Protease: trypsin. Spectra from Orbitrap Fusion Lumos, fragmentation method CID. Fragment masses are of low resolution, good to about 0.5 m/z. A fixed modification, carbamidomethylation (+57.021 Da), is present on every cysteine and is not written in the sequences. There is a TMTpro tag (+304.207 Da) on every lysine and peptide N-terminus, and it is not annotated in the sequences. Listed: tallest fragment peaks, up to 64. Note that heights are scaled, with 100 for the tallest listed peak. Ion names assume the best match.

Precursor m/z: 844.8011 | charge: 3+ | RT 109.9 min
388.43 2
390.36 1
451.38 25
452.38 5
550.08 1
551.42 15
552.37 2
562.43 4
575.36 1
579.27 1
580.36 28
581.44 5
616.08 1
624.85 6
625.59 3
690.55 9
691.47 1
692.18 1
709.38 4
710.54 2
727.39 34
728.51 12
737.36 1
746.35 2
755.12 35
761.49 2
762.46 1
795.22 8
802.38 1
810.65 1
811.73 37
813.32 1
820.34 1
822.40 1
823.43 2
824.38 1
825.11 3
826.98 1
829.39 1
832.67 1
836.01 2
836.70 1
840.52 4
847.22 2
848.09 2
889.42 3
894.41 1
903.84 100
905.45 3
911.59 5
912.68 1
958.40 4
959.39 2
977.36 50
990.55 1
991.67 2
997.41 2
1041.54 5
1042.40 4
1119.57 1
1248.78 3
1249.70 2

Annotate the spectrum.
y1 +K	451.38
y2 +E	580.36
y3 +F	727.39
y4 +I	840.52
y5 +A	911.59
b2 +FV	551.42
b5 +PIQ	889.42
b8 +TEE	1248.78
b8^2	624.85
b9^2 +M	690.55
b10^2 +E	755.12
b11^2 +L	811.73
b13^2 +AI	903.84
b14^2 +F	977.36
y2-18	562.43
y3-18	709.38
b2 isotope	552.37
y2 isotope	581.44
y3-18 isotope	710.54
y3 isotope	728.51
y5 isotope	912.68
b8 isotope	1249.70

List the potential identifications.
FVPIQTEEMELAIFEK
Confidence in the match: 99%
Alternatives: none

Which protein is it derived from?
Band 4.1-like protein 5 (EPB41L5, Q9HCM4), residues 189 to 204.

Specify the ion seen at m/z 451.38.
The m/z 451.38 peak is y1, meaning the last residue (K), charge 1+.

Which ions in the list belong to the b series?
b2, b5, b8, b9, b10, b11, b13 and b14.